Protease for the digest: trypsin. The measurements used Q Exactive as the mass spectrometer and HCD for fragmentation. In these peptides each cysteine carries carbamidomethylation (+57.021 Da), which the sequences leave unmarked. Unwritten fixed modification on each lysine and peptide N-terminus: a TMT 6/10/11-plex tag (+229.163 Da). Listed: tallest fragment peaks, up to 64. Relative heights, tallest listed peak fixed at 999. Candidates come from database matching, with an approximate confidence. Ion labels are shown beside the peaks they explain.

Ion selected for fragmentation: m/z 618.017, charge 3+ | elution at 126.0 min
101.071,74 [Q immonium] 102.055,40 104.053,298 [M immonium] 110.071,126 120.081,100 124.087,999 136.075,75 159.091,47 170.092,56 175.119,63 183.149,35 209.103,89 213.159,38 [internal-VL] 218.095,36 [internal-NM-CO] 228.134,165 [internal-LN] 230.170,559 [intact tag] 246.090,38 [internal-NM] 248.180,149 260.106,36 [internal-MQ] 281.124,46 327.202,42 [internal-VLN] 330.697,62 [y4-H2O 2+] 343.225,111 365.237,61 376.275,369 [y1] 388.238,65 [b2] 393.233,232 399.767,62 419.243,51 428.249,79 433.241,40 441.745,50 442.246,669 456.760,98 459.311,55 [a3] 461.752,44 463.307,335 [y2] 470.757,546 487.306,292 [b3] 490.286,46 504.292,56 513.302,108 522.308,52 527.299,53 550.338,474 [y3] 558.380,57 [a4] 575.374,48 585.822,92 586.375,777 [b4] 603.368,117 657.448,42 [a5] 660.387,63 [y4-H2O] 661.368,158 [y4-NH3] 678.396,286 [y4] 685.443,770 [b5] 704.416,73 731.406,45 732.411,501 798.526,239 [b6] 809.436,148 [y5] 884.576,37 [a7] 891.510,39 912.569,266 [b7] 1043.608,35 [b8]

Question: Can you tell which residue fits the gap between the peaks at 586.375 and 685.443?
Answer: The spacing of 99.068 matches valine (V), whose residue mass is 99.068.

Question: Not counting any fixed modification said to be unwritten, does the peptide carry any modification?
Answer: No, nothing to report.

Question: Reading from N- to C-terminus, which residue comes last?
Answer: The residue is lysine (K).

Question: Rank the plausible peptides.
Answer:
#1 GTVVVLNMMQSSK [almost certain, 99%]

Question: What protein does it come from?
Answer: Protein unc-45 homolog A (Unc45a, Q99KD5), residues 882 to 894.